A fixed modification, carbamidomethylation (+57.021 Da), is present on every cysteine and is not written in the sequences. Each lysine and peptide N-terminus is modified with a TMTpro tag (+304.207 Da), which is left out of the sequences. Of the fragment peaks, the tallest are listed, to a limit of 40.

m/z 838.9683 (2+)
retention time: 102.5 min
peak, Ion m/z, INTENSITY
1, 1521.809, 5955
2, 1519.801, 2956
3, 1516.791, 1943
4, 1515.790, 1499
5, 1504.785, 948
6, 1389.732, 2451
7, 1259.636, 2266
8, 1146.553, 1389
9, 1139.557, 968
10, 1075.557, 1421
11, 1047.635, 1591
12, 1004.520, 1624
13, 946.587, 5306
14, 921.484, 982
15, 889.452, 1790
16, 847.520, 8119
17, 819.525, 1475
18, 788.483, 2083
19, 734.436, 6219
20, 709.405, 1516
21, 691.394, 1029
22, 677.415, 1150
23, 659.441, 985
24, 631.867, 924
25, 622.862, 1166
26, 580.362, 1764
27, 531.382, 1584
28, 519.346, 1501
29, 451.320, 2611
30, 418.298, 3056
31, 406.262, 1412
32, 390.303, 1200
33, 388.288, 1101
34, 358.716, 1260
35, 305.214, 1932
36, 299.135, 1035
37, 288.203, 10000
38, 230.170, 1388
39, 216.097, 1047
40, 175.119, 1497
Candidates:
  LIQEWNSVDLR, probability 0.99
Chemical formula: C69[13C]7H122N18[15N]2O22 | Calculated monoisotopic mass: 1675.9218 Da | Precursor error: +0.1 ppm | Intensity explained: 34% | Protein match: Bifunctional UDP-N-acetylglucosamine 2-epimerase/N-acetylmannosamine kinase (GNE, Q9Y223) | Location: 491-501 | Organism: Homo sapiens | Observed mass: 1675.922 Da
Peak identities:
175.119: y1+
288.203: y2+
305.214: tag ion
390.303: a1+
418.298: b1+
531.382: b2+
659.441: b3+
788.483: b4+
889.452: y7+
1146.553: y9+
1259.636: y10+
1389.732: b9+

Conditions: Organism of origin: Homo sapiens. Conditions of this sample: strain: GSC456; material: glioblastoma stem cells; health: glioblastoma; fraction: 04. Digested with trypsin. Instrument used: Orbitrap Fusion Lumos. Fragmentation used: HCD.